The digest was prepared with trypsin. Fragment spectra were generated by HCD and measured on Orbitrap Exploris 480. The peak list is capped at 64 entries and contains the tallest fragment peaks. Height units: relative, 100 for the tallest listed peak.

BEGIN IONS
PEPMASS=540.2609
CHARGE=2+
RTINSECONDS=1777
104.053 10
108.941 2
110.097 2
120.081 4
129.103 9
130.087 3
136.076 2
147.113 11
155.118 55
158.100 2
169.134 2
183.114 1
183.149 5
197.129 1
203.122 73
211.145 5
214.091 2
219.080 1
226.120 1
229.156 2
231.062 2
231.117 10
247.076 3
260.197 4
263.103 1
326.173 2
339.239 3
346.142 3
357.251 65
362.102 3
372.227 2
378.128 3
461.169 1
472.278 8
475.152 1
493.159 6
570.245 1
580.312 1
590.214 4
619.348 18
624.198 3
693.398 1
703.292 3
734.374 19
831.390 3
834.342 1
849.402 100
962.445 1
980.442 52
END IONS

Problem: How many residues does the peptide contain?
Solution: It contains 9 residues.

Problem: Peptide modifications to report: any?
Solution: No reportable modification.

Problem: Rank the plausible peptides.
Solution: {"VMDDFDPLK": "confident, 99%"}

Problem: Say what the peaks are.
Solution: 849.402 y7 | 203.122 a2 | 357.251 y3 | 980.442 y8 | 734.374 y6 | 619.348 y5 | 147.113 y1 | 231.117 b2 | 104.053 imm. M | 129.103 y1-H2O | 472.278 y4 | 493.159 int. DDFD | 183.149 int. PL-CO | 211.145 int. PL | 120.081 imm. F | 260.197 y2 | 378.128 int. DDF | 831.390 y7-H2O | 362.102 int. MDD | 130.087 y1-NH3 | 247.076 int. MD | 346.142 b3 | 339.239 y3-H2O | 231.062 int. DD | 326.173 int. DPL | 263.103 int. DF | 219.080 int. MD-CO | 461.169 b4

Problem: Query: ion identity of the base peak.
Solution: The peak at m/z 849.402 is the ion y7, which here means the last 7 residues (DDFDPLK), charge 1+.

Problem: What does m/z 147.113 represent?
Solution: The ion y1 accounts for m/z 147.113: the last residue (K), charge 1+.

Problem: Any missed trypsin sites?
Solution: None present.

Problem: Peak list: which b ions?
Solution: b2, b3 and b4.